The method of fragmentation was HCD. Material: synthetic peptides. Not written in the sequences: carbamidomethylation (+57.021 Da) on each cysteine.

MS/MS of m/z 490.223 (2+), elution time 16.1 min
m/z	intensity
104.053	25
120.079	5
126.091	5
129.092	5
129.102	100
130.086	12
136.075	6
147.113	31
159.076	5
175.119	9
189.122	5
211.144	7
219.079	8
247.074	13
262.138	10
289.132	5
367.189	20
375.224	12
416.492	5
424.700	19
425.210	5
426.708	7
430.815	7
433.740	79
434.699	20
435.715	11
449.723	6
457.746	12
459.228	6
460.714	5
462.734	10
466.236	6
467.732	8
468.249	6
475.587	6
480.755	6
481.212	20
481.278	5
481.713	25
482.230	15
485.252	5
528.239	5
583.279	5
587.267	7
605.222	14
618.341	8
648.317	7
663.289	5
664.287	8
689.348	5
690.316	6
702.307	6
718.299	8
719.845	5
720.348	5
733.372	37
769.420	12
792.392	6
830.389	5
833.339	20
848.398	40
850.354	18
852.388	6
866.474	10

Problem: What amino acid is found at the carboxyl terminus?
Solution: Lysine (K)

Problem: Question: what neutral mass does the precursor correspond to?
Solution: 978.431 Da, from (m/z − 1.00728) × 2.

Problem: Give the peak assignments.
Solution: imm. M = 104.053 | y1-H2O = 129.102 | y1-NH3 = 130.086 | y1 = 147.113 | a2 = 219.079 | b2 = 247.074 | y2 = 262.138 | y6^2+ = 367.189 | y3 = 375.224 | y7^2+ = 424.700 | parent-H2O^2+ = 481.212 | parent-NH3^2+ = 481.713 | b5 = 605.222 | y5 = 618.341 | a6 = 690.316 | b6 = 718.299 | y6 = 733.372 | y7-H2O = 830.389 | b7 = 833.339 | y7 = 848.398

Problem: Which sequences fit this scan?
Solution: MDDKDIDK (99%)